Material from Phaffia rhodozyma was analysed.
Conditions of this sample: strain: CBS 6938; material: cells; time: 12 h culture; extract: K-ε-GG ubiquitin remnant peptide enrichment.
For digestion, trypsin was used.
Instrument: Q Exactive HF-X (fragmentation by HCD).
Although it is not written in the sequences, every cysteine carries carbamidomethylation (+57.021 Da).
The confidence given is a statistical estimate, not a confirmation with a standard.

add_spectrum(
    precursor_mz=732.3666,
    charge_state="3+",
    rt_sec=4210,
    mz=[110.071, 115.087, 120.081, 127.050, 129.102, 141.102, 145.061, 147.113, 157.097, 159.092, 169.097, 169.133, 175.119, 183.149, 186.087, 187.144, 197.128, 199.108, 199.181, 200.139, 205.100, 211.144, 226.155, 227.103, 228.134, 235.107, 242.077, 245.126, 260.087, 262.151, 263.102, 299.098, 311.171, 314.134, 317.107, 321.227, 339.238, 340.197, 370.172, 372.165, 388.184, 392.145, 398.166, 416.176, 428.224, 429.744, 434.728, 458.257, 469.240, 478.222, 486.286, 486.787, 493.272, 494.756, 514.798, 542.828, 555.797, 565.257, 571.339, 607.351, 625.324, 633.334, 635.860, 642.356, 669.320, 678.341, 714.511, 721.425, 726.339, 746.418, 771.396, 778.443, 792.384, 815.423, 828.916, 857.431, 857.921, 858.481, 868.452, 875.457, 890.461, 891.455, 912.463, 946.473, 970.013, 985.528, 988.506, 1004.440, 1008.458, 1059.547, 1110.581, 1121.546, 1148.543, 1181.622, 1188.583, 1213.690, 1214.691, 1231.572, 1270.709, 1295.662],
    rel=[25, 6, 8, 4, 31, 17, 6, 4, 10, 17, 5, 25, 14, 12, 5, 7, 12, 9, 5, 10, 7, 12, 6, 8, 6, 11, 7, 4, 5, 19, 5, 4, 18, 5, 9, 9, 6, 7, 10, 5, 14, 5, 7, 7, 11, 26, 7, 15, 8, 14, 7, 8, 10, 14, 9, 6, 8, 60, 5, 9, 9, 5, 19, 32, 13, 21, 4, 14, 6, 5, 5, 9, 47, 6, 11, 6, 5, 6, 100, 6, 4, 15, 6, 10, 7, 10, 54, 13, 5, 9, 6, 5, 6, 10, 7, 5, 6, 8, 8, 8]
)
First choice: GSDGVWANLNAK[GG]PEPEQIR (99%)
PTMs: a diglycine remnant of ubiquitin on K12 | Precursor mass error: +0.6 ppm | Cleavages seen: 11 of 18 | Protein match: Golgi-associated protein/Nedd4 WW domain-binding protein (A0A0F7SST6) | Taxon: Phaffia rhodozyma | Observed mass: 2194.078 Da | Order not shown by the fragments: G1-S2, W6-L9, P15-I18
Annotated peaks:
y(1): 175.119
y(5): 642.356
y(6): 771.396
y(7): 868.452
y(7)²⁺: 434.728
y(8): 1110.581
y(8)²⁺: 555.797
y(9): 1181.622
y(10): 1295.662
y(14)²⁺: 890.461
b(2): 145.061
b(3): 260.087
b(4): 317.107
b(5): 416.176
y(5)-NH3: 625.324
b(2)-H2O: 127.050
b(3)-H2O: 242.077
b(4)-H2O: 299.098
b(5)-H2O: 398.166
a(5): 388.184
int. WAN: 372.165
int. NAK[GG]: 428.224
int. K[GG]PE: 469.240
imm W: 159.092